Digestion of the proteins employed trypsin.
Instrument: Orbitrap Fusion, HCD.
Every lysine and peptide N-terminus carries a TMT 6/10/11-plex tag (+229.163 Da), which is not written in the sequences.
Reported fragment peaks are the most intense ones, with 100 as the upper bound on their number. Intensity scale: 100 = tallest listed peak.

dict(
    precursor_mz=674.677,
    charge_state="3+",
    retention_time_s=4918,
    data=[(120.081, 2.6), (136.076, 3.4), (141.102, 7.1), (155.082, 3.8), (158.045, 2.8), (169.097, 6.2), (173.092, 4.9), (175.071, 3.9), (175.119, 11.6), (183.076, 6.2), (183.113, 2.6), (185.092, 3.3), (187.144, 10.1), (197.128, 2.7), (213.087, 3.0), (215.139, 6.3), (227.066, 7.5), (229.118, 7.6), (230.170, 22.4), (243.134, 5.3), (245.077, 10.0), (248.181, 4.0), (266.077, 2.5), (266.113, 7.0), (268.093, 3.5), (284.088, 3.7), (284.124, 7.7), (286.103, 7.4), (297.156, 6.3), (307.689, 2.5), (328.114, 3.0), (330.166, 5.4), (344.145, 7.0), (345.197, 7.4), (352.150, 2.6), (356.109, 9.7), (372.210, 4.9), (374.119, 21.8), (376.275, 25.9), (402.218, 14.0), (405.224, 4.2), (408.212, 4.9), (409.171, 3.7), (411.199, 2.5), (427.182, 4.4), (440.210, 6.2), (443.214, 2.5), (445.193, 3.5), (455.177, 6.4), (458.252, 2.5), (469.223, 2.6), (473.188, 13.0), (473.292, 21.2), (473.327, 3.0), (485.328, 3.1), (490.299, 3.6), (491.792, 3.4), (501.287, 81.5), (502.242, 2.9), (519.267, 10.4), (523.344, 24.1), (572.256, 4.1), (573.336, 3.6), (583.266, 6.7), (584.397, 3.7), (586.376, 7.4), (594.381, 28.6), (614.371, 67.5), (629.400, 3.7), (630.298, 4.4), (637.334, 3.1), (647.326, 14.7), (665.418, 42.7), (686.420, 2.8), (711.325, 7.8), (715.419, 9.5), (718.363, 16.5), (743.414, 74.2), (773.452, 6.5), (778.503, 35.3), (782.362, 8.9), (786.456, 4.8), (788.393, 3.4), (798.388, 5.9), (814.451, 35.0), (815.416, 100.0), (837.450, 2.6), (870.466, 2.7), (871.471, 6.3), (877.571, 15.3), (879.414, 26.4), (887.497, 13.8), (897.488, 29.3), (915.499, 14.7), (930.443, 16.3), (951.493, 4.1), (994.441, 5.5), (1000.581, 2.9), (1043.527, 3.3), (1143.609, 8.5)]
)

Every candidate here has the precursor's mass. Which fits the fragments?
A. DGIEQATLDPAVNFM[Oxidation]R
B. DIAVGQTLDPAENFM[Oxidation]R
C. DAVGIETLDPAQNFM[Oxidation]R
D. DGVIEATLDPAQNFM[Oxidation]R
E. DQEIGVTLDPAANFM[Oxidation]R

Option: D; peptide: DGVIEATLDPAQNFM[Oxidation]R. How many b and y ions match? 5 for A, 4 for B, 12 for C, 16 for D and 5 for E.

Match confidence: 99%
Marked peaks: 120.08: imm. F; 175.12: y(1); 230.17: whole tag; 284.12: internal DPA; 297.16: internal PAQ; 330.17: internal TLD; 345.20: b(1); 402.22: b(2); 405.22: y(3)-CH4SO; 408.21: y(7)-CH4SO 2+; 411.20: internal PAQN; 440.21: y(7) 2+; 469.22: y(3); 473.29: a(3); 501.29: b(3); 519.27: y(4)-CH4SO; 583.27: y(4); 586.38: a(4); 614.37: b(4); 647.33: y(5)-CH4SO; 711.33: y(5); 715.42: a(5); 718.36: y(6)-CH4SO; 743.41: b(5); 782.36: y(6); 786.46: a(6); 814.45: b(6); 815.42: y(7)-CH4SO; 879.41: y(7); 897.49: b(7)-H2O; 915.50: b(7); 930.44: y(8)-CH4SO; 994.44: y(8); 1043.53: y(9)-CH4SO; 1143.61: b(9)